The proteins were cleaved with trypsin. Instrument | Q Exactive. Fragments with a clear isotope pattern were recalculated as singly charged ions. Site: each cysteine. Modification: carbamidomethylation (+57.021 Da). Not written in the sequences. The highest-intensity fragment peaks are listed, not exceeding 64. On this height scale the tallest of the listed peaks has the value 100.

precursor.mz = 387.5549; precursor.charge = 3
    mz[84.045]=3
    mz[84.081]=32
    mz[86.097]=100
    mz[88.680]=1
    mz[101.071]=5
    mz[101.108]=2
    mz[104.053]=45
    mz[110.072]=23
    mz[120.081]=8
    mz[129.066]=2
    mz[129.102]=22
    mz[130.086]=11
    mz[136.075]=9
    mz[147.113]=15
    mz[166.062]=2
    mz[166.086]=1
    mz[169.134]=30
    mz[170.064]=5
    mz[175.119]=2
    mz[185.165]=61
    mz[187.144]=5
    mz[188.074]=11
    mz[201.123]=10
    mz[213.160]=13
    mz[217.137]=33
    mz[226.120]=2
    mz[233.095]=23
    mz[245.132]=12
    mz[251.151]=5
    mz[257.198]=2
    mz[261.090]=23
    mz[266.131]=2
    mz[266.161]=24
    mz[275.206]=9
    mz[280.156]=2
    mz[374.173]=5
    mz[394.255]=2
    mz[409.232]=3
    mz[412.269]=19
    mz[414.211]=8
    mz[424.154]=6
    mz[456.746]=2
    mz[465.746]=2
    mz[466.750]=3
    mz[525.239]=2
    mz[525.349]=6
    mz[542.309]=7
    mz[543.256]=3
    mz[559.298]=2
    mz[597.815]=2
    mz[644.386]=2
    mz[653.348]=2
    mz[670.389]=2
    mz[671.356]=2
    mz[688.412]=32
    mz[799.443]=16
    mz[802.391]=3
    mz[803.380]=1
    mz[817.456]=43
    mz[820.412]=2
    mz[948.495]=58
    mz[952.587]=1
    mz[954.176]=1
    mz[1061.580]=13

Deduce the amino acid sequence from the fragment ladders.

The precursor sits at m/z 387.5549 with charge 3+, so the neutral mass is 1159.643 Da.

y series (read from the C-terminus; start 19.018, water plus a proton):
y1 147.113: +128.095 = K
y2 275.206: +128.093 = K
y3 412.269: +137.063 = H
y4 525.349: +113.080 = L/I
y5 688.412: +163.063 = Y
y6 817.456: +129.044 = E
y7 948.495: +131.039 = M
y8 1061.580: +113.085 = L/I
From the last y ion to the whole peptide (MH+): 99.07 = V

This spectrum was matched to VLMEYIHKK, which has a computed mass of 1159.642 Da. The ladders do not distinguish L from I.

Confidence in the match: very strong
Explained peaks:
147.113  y1
275.206  y2
412.269  y3
525.349  y4
688.412  y5
817.456  y6
409.232  y6^2
948.495  y7
1061.580  y8
213.160  b2
129.102  y1-H2O
130.086  y1-NH3
257.198  y2-H2O
394.255  y3-H2O
799.443  y6-H2O
465.746  y7-H2O^2
185.165  a2
217.137  int LM-CO
233.095  int ME-CO
245.132  int LM
251.151  int IH
261.090  int ME
266.161  int HK
374.173  int LME
414.211  int YIH
424.154  int MEY
542.309  int YIHK
543.256  int EYIH
84.045  imm E-H2O
84.081  imm K-NH3
86.097  imm L/I
101.108  imm K
104.053  imm M
110.072  imm H
136.075  imm Y